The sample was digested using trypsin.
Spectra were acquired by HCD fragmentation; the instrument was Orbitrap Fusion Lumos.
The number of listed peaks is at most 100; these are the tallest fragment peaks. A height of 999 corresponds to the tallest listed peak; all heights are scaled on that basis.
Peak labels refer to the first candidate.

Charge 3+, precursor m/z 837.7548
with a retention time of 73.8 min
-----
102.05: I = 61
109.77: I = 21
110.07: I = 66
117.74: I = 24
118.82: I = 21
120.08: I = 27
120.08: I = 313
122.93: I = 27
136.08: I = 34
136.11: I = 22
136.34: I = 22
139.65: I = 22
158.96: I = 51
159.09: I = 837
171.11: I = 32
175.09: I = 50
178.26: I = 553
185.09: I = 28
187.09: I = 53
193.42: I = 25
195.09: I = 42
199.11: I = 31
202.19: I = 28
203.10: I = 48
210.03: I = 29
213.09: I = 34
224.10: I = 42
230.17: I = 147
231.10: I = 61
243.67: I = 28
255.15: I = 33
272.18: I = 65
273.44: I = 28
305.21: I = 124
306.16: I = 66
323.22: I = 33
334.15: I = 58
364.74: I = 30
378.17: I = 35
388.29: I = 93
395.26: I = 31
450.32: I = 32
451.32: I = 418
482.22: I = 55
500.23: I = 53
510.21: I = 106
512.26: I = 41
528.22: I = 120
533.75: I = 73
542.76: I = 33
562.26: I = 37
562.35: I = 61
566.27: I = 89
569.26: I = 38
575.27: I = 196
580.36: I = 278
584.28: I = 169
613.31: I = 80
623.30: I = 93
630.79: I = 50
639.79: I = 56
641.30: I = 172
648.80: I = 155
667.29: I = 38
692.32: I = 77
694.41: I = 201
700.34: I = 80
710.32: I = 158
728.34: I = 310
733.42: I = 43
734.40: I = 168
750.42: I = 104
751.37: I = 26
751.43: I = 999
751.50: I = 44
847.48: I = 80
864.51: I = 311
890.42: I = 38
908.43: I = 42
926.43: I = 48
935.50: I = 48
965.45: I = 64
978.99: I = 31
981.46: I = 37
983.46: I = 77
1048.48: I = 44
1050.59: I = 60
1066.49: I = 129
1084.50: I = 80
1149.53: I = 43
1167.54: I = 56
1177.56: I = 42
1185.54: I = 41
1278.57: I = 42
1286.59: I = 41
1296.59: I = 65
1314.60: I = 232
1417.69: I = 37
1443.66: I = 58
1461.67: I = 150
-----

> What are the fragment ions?
- a1, 102.05
- imm(H), 110.07
- imm(F), 120.08
- imm(W), 159.09
- internal LG, 171.11
- internal SP, 185.09
- internal GH, 195.09
- internal PT, 199.11
- internal TT, 203.10
- internal TE-H2O, 213.09
- internal TE, 231.10
- cleaved tag, 305.21
- internal FW-CO, 306.16
- internal FW, 334.15
- internal TEF, 378.17
- y1, 451.32
- a5, 500.23
- b5-H2O, 510.21
- b5, 528.22
- b11-H2O++, 533.75
- b11++, 542.76
- y2-H2O, 562.35
- y2, 580.36
- b12-H2O++, 584.28
- a6, 613.31
- b6-H2O, 623.30
- b6, 641.30
- b13-H2O++, 648.80
- y3, 694.41
- a7, 700.34
- b7-H2O, 710.32
- b7, 728.34
- y4-H2O, 733.42
- y4-NH3, 734.40
- y4, 751.43
- y5-NH3, 847.48
- y5, 864.51
- b9-H2O, 908.43
- b9, 926.43
- b10-H2O, 965.45
- b10, 983.46
- y6, 1050.59
- b11-H2O, 1066.49
- b11, 1084.50
- b12-H2O, 1167.54
- b12, 1185.54
- a13, 1286.59
- b13-H2O, 1296.59
- b13, 1314.60
- b14-H2O, 1443.66
- b14, 1461.67

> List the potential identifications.
EGFGHLSPTGTTEFWLGNEK(tmtpro) (confident, 99%)